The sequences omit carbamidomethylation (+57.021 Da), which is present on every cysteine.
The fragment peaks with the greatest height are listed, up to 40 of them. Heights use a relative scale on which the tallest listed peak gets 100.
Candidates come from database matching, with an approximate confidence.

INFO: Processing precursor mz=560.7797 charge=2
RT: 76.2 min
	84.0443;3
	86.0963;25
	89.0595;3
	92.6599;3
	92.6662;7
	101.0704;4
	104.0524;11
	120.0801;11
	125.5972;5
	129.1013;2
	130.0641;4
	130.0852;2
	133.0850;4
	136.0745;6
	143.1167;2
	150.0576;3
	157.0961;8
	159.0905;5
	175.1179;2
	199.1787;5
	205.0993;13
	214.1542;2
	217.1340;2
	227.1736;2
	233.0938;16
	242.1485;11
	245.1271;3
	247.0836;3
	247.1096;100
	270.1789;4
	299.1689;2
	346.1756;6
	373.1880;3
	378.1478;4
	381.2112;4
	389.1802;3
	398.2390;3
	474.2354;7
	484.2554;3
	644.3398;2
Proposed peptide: TMLQIGVMPM [0.99]
Elemental formula: C48H85N11O13S3; Monoisotopic mass: 1119.5490 Da; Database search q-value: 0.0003; Precursor neutral mass: 1119.545 Da; Cleavage: one end was not made by the enzyme; Residues whose order the peaks leave open: T1-M2, I5-G6
Peak annotations: imm(Q-NH3) at 84.0443; imm(L/I) at 86.0963; imm(Q) at 101.0704; imm(M) at 104.0524; int(GV-CO) at 129.1013; y1 at 150.0576; int(GV) at 157.0961; a2 at 205.0993; int(LQ-CO) at 214.1542; b2 at 233.0938; int(LQ) at 242.1485; y2 at 247.1096; int(IGV) at 270.1789; int(QIG) at 299.1689; b3 at 346.1756; int(MLQ) at 373.1880; y3 at 378.1478; int(QIGV) at 398.2390; b4 at 474.2354; b6 at 644.3398

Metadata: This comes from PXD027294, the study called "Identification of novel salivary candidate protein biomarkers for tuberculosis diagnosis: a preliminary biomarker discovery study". Organism(s): Homo sapiens. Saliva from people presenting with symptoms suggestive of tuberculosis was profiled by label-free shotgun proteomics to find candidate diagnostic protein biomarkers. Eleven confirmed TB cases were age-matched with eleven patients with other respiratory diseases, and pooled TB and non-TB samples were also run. Salivary proteins methanol/chloroform precipitated, FASP trypsin digestion, C18 desalting; nanoLC C18 (60 min 6-40% acetonitrile gradient) on Q Exactive Orbitrap, top-10 data-dependent acquisition, positive mode. Experimental condition: material: saliva. The peptides come from proteins digested with trypsin. The spectra come from Q Exactive, and fragmentation was by HCD.